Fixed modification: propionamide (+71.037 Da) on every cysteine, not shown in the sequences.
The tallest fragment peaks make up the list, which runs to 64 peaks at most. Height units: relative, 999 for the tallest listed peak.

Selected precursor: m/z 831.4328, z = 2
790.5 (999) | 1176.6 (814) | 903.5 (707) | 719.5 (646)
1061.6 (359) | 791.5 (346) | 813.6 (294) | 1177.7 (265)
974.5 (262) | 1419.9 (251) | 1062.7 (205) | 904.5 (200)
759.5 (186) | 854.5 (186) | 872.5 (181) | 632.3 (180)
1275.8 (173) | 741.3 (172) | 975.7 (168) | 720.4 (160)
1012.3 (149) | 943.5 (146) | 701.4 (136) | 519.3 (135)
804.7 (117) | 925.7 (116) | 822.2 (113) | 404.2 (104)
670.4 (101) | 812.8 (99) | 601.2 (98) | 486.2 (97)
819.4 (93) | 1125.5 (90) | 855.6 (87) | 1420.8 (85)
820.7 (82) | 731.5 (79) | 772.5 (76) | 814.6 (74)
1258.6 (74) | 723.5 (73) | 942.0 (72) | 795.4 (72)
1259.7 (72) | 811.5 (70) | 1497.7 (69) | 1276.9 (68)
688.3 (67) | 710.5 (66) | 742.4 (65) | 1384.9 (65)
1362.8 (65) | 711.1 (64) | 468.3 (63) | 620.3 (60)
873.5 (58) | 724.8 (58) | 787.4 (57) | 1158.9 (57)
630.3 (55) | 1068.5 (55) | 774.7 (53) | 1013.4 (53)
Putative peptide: LEGSVDSAIASLN(deam)GSIK
Reliability: firm, 99%
Chemical formula: C70H120N18O28
Monoisotopic mass: 1660.8519 Da
Matched intensity: 76%
Bonds covered: 12 of 16
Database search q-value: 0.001
Observed mass: 1660.851 Da
Identified fragments:
790.5 (999) "y_8" | 1176.6 (814) "y_12" | 903.5 (707) "y_9" | 719.5 (646) "y_7"
1061.6 (359) "y_11" | 791.5 (346) "y_8 13C" | 813.6 (294) "n/a" | 1177.7 (265) "y_12 13C"
974.5 (262) "y_10" | 1419.9 (251) "y_15" | 1062.7 (205) "y_11 13C" | 904.5 (200) "y_9 13C"
759.5 (186) "n/a" | 854.5 (186) "b_9-H2O" | 872.5 (181) "b_9" | 632.3 (180) "y_6"
1275.8 (173) "y_13" | 741.3 (172) "b_8-H2O" | 975.7 (168) "n/a" | 720.4 (160) "y_7 13C"
1012.3 (149) "n/a" | 943.5 (146) "b_10" | 701.4 (136) "y_7-H2O or y_15-H2O++" | 519.3 (135) "y_5"
804.7 (117) "n/a" | 925.7 (116) "n/a" | 822.2 (113) "parent-H2O++" | 404.2 (104) "y_4"
670.4 (101) "b_7-H2O" | 812.8 (99) "n/a" | 601.2 (98) "b_6" | 486.2 (97) "b_5"
819.4 (93) "n/a" | 1125.5 (90) "b_12-H2O" | 855.6 (87) "b_9-H2O 13C" | 1420.8 (85) "y_15 13C"
820.7 (82) "n/a" | 731.5 (79) "n/a" | 772.5 (76) "y_8-H2O" | 814.6 (74) "n/a"
1258.6 (74) "n/a" | 723.5 (73) "n/a" | 942.0 (72) "n/a" | 795.4 (72) "n/a"
1259.7 (72) "n/a" | 811.5 (70) "n/a" | 1497.7 (69) "b_16-H2O" | 1276.9 (68) "y_13 13C"
688.3 (67) "b_7" | 710.5 (66) "y_15++" | 742.4 (65) "b_8-H2O 13C" | 1384.9 (65) "n/a"
1362.8 (65) "y_14" | 711.1 (64) "n/a" | 468.3 (63) "b_5-H2O" | 620.3 (60) "n/a"
873.5 (58) "b_9 13C" | 724.8 (58) "n/a" | 787.4 (57) "n/a" | 1158.9 (57) "n/a"
630.3 (55) "n/a" | 1068.5 (55) "n/a" | 774.7 (53) "n/a" | 1013.4 (53) "n/a"

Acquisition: Conditions of this sample: run type: fraction series; organism: Methanosaeta and Candidatus Velamenicoccus archaeovorus (enrichment culture); material: cells; medium: methanogenic medium with limonene as carbon source; fraction: gel slice 01. The digest was prepared with trypsin. MS2 spectra: CID, acquired on LTQ Orbitrap Velos. Fragment masses are of low resolution, good to about 0.5 m/z.